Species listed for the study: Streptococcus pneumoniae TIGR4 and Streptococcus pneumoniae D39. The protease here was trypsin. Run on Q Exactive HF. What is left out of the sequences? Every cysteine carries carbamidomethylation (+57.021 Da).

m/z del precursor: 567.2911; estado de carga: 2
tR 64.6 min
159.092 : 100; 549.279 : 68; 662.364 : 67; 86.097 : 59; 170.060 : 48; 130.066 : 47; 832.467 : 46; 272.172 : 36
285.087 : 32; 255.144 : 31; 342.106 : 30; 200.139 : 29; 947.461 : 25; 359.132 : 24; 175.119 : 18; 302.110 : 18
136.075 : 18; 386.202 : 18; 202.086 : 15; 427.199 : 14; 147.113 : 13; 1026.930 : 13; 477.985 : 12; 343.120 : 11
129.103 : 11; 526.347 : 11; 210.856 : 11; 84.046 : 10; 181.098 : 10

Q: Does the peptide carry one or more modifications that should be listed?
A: Nope.

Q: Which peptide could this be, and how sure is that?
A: WDGLIYNPR
Est. probability: 99%
Runners-up: none

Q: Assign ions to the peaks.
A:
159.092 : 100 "immonium W"; 549.279 : 68 "y4"; 662.364 : 67 "y5"; 86.097 : 59 "immonium L/I"; 170.060 : 48 "n/a"; 130.066 : 47 "n/a"; 832.467 : 46 "y7"; 272.172 : 36 "y2"
285.087 : 32 "n/a"; 255.144 : 31 "y2-NH3"; 342.106 : 30 "n/a"; 200.139 : 29 "n/a"; 947.461 : 25 "n/a"; 359.132 : 24 "b3"; 175.119 : 18 "y1"; 302.110 : 18 "b2"
136.075 : 18 "immonium Y"; 386.202 : 18 "n/a"; 202.086 : 15 "n/a"; 427.199 : 14 "n/a"; 147.113 : 13 "n/a"; 1026.930 : 13 "n/a"; 477.985 : 12 "n/a"; 343.120 : 11 "n/a"
129.103 : 11 "n/a"; 526.347 : 11 "n/a"; 210.856 : 11 "n/a"; 84.046 : 10 "n/a"; 181.098 : 10 "n/a"

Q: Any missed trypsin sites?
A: No site was missed.

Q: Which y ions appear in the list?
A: y1, y2, y4, y5 and y7.

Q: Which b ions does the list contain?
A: b2 and b3.